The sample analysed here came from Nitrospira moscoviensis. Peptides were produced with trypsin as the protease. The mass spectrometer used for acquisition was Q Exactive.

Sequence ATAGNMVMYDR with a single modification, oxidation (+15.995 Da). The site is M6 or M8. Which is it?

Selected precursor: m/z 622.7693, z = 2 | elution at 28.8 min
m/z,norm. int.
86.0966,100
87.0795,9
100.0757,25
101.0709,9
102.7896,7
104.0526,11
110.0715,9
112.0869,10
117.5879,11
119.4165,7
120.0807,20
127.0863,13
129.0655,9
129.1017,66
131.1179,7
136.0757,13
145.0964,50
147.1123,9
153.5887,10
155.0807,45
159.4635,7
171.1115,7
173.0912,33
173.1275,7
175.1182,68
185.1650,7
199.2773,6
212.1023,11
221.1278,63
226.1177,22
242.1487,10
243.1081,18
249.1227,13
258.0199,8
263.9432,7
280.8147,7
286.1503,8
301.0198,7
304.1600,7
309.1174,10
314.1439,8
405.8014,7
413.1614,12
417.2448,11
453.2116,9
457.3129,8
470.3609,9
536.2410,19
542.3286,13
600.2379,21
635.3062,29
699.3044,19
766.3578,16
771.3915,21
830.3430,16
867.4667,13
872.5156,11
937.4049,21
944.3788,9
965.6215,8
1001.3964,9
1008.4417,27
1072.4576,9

y4 at 600.2379 and y5 at 699.3044 can be matched with the modification on M8, but not with it on M6. It sits on M8: ATAGNMVM(+15.99)YDR.

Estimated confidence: confident
Interpreted peaks: 104.05 -> Imm-M | 112.09 -> Imm-R-NH3 | 136.08 -> Imm-Y | 145.10 -> a2 | 155.08 -> b2-H2O | 173.09 -> b2 | 175.12 -> y1 | 226.12 -> b3-H2O | 243.11 -> int(AGN) | 453.21 -> y3 | 536.24 -> y4-CH4SO | 600.24 -> y4 | 635.31 -> y5-CH4SO | 699.30 -> y5 | 830.34 -> y6 | 937.40 -> b9-H2O | 944.38 -> y7 | 1001.40 -> y8 | 1008.44 -> y9-CH4SO | 1072.46 -> y9